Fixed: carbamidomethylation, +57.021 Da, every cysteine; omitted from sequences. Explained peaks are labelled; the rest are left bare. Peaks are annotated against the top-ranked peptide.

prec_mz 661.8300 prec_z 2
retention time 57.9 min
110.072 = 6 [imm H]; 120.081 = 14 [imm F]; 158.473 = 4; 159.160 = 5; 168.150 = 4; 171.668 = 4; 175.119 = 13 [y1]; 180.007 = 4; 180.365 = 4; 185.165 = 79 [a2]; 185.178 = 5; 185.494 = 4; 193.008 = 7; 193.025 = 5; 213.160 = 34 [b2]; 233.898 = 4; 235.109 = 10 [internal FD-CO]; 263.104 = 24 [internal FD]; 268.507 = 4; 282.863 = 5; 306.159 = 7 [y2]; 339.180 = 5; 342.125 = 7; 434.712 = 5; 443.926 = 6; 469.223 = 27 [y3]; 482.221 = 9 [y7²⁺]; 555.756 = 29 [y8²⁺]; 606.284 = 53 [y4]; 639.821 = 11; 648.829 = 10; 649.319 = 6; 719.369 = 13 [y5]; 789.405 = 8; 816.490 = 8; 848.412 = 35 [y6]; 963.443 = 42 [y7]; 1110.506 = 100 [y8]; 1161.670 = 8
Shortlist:
1. VIFDEIHYMR 0.99
PTMs: none; Elemental formula: C61H91N15O16S; Calculated mass: 1321.6489 Da; Precursor error: -2.6 ppm; Explained intensity: 79%; Protein match: Exosome RNA helicase MTR4 (MTREX, P42285); Protein's organism: Homo sapiens; Observed mass: 1321.645 Da

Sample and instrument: The sample was taken from Homo sapiens. Fragmentation used: HCD.